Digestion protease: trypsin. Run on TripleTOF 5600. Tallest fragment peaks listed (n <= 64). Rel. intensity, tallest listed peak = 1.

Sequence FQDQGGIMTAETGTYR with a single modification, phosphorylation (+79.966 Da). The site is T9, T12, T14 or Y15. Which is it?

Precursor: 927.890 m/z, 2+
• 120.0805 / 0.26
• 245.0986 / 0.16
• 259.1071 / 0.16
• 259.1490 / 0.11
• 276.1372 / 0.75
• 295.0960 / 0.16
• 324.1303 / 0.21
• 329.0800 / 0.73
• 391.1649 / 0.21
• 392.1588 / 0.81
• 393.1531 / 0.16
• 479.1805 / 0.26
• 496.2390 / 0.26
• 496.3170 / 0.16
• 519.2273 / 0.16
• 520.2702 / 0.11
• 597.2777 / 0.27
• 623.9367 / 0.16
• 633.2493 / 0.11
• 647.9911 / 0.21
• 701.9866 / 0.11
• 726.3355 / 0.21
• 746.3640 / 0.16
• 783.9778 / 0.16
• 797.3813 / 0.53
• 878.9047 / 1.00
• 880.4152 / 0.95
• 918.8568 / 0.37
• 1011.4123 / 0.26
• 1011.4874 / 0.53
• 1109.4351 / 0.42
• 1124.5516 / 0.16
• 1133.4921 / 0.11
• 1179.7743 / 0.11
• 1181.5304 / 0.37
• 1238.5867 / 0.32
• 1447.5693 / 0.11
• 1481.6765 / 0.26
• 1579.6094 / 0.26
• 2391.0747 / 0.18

Localized to T9: FQDQGGIMT(ph)AETGTYR. y6 at 726.3355 and y7 at 797.3813 will fit T9 but will not fit T12. Modification at T9 explains y6 at 726.3355 and y7 at 797.3813; modification at T14 does not. There is a fit between y6 at 726.3355 and y7 at 797.3813 and T9, and none between y6 at 726.3355 and y7 at 797.3813 and Y15.

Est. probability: 95%
Identified fragments: {"120.0805": "F immonium", "259.1071": "b2-NH3", "276.1372": "b2", "391.1649": "b3", "519.2273": "b4", "726.3355": "y6", "746.3640": "b7", "797.3813": "y7", "878.9047": "prec-H3PO4(2+)", "880.4152": "y8-H3PO4", "1109.4351": "y9", "1124.5516": "y10-H3PO4", "1238.5867": "y12-H3PO4", "1447.5693": "y13-NH3", "1481.6765": "y14-H3PO4"}